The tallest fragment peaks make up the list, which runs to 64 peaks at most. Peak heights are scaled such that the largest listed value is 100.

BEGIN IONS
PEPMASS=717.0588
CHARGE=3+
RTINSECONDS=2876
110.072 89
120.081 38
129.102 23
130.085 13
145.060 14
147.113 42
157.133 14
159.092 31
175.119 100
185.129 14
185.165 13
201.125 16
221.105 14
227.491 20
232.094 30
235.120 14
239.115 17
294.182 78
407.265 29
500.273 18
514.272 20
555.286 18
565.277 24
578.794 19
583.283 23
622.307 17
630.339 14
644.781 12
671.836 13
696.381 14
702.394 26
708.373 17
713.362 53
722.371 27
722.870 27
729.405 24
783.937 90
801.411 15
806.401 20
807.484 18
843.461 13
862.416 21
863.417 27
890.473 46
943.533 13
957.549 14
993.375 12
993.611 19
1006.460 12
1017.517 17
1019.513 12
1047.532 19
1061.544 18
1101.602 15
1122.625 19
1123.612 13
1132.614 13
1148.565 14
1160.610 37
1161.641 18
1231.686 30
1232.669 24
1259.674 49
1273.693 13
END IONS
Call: SGSLTHPPLHESVTWIIFK (almost certain)
Molecular formula: C101H153N25O27
Error: +8.3 ppm
Bonds covered: 12 of 18
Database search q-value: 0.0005
Measured neutral mass: 2148.155 Da
Cleavage: one end was not made by the enzyme
Stretches of unproven order: S1-G2, L4-H6, P7-L9, W15-I16
Labelled peaks:
  147.11 y1
  294.18 y2
  407.27 y3
  807.48 y6
  1122.63 y9
  1259.67 y10
  630.34 y10(2+)
  783.94 y13(2+)
  145.06 b2
  232.09 b3
  583.28 b6
  890.47 b9
  514.27 b10(2+)
  578.79 b11(2+)
  622.31 b12(2+)
  671.84 b13(2+)
  722.37 b14(2+)
  129.10 y1-H2O
  130.09 y1-NH3
  843.46 y14-H2O(2+)
  565.28 b6-H2O
  713.36 b14-H2O(2+)
  806.40 b15-H2O(2+)
  555.29 a6
  201.13 internal SL
  221.11 internal TH-H2O
  235.12 internal HP
  239.12 internal TH
  110.07 H immonium
  120.08 F immonium
  159.09 W immonium
  722.87 b14(2+) isotope

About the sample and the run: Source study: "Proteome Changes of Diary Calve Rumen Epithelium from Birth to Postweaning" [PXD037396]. In terms of species, the sample is from Bos taurus. Sample conditions: strain: Holstein; material: rumen epithelium. The protease used was trypsin. MS/MS on Q Exactive HF, fragmentation by HCD.